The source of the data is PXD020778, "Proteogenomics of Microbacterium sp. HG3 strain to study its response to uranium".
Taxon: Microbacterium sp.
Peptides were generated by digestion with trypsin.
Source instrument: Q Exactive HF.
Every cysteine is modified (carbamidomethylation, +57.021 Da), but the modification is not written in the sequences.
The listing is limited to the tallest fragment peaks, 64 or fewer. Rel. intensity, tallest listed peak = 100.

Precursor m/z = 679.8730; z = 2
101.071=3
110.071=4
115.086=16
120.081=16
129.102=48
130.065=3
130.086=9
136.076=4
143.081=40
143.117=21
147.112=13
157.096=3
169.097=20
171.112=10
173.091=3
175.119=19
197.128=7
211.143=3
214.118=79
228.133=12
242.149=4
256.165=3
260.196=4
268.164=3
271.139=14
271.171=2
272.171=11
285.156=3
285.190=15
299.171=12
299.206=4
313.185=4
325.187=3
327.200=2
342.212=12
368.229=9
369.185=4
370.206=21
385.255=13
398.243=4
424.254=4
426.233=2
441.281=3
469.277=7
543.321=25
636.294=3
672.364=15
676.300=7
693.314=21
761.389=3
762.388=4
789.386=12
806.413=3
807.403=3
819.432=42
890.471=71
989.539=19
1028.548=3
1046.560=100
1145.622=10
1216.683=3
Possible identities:
#1 AAAVGVAFEGTPLR - very strong, 99%
Chemical formula: C61H99N17O18 | Theoretical neutral mass: 1357.7354 Da | Matched intensity: 79% | Backbone bonds with an ion: 10 of 13 | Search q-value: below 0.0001
Explained peaks:
1046.560: y10
214.118: b3
890.471: y8
129.102: internal VG-CO
819.432: y7
143.081: b2
543.321: y5
143.117: internal AV-CO
370.206: b5
175.119: y1
989.539: y9
120.081: immonium F
115.086: a2
285.190: a4
672.364: y6
385.255: y3
299.171: internal AAVG
228.133: internal AVG
342.212: a5
171.112: internal AV
1145.622: y11
368.229: y3-NH3
469.277: b6
242.149: internal AAV
313.185: b4
157.096: internal VG
211.143: internal PL
256.165: internal VGV
1216.683: y12
1028.548: y10-H2O
441.281: a6
327.200: internal AVGV